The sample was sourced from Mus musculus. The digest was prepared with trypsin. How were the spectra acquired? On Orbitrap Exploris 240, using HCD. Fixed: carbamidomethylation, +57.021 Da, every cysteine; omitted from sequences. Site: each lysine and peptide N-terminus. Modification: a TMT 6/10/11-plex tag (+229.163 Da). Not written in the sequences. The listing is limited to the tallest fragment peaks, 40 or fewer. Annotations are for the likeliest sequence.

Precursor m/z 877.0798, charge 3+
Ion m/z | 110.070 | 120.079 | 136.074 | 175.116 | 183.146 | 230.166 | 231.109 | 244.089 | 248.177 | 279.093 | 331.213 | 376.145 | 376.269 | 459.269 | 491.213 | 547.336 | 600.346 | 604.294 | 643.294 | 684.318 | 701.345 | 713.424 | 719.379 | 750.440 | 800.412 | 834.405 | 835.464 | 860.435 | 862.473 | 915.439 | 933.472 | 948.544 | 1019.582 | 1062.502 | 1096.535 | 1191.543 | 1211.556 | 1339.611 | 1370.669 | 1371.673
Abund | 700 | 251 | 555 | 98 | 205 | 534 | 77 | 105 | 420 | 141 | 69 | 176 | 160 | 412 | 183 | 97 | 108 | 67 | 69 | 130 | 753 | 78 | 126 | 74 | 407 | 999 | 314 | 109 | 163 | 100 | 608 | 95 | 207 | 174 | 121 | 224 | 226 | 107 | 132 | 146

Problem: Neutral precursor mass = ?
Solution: 2628.218 Da, which is the difference m/z − 1.00728 multiplied by 3.

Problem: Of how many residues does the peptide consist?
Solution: Length: 21 residues.

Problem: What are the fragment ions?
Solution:
ion	m/z
imm F	120.079
imm Y	136.074
whole tag	230.166
int. DQ	244.089
int. YD	279.093
b(1)	331.213
int. PYD	376.145
b(2)	459.269
y(5)	491.213
y(6)	604.294
y(7)-NH3	684.318
y(7)	701.345
b(4)	719.379
y(8)	800.412
b(5)	834.405
y(9)	915.439
b(6)	933.472
y(10)	1062.502
b(7)	1096.535
y(11)	1191.543
b(8)	1211.556
b(9)	1339.611

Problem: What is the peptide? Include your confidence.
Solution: TQPYDVYDQVEFDVPIGSRGD, near certain, 99%